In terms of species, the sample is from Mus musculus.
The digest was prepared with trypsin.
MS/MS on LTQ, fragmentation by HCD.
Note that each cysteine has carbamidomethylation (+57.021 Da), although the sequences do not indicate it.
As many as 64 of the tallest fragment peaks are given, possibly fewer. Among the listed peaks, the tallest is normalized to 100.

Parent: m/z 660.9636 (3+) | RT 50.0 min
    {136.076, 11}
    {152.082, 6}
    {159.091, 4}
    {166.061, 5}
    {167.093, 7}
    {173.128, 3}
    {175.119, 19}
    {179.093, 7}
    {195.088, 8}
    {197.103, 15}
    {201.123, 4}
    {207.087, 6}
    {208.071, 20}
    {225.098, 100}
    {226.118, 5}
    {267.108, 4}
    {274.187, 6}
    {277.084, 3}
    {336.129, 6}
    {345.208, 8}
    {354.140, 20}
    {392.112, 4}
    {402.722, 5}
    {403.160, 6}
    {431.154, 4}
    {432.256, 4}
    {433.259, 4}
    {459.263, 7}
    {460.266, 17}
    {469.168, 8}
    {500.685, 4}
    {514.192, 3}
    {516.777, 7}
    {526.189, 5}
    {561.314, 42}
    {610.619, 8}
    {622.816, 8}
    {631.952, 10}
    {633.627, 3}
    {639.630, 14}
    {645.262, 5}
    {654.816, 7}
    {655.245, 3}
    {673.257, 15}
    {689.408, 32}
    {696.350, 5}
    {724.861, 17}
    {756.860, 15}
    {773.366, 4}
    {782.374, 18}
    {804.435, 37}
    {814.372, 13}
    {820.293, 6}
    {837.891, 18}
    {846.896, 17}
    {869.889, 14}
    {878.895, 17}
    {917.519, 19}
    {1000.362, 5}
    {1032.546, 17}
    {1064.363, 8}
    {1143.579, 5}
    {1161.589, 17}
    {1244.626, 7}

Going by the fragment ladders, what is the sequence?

The precursor m/z of 660.9636 at charge 3+ translates to a neutral mass of 1979.869 Da.

In the y series, reading runs from the C-terminus and begins at water plus a proton (19.018):
y1 175.119: +156.101 = R
y2 274.187: +99.068 = V
y3 460.266: +186.079 = W
y4 561.314: +101.048 = T
y5 689.408: +128.094 = K
y6 804.435: +115.027 = D
y7 917.519: +113.084 = L/I
y8 1032.546: +115.027 = D
y9 1161.589: +129.043 = E
Final y -> MH+: 819.29 = residues not identified by this step

The b series goes from the N-terminus, and its starting value is a proton (1.007):
b2 225.098: +224.091 = perhaps H + S (order unknown)
b3 354.140: +129.042 = E
b4 469.168: +115.028 = tentatively D
b5 526.189: +57.021 = G
b6 673.257: +147.068 = F
b7 820.293: +147.036 = M(+15.99)
b9 1064.363: +244.070 = perhaps D + E, or M(+15.99) + P (order unknown)

What the steps support is <gap 224.091>E<gap 115.028>GFM[Oxidation]EDLDKTWVR; they leave the rest open. Any L could be I.

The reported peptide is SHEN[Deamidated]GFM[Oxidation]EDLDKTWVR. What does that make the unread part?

224.091 = SH (calculated 224.091)
115.028 = N[Deamidated] (calculated 115.027)
Whole peptide: calculated 1979.868 Da, measured 1979.869.

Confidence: 99%
Fragment assignments: imm W 159.091, y1 175.119, a2 197.103, b2-H2O 207.087, b2 225.098, int. HE 267.108, y2 274.187, int. M[Oxidation]E 277.084, b3-H2O 336.129, y5^2+ 345.208, b3 354.140, int. M[Oxidation]ED 392.112, y6^2+ 402.722, y7^2+ 459.263, y3 460.266, b4 469.168, y8^2+ 516.777, b5 526.189, y4 561.314, y10-CH4SO^2+ 622.816, y15^3+ 631.952, prec-CH4SO^3+ 639.630, a6 645.262, y10^2+ 654.816, b6-H2O 655.245, b6 673.257, y5 689.408, y12-CH4SO^2+ 724.861, y12^2+ 756.860, y13-CH4SO^2+ 782.374, y6 804.435, y13^2+ 814.372, b7 820.293, y14-CH4SO^2+ 846.896, y14-H2O^2+ 869.889, y14^2+ 878.895, y7 917.519, b9-CH4SO 1000.362, y8 1032.546, b9 1064.363, y9-H2O 1143.579, y9 1161.589, y10-CH4SO 1244.626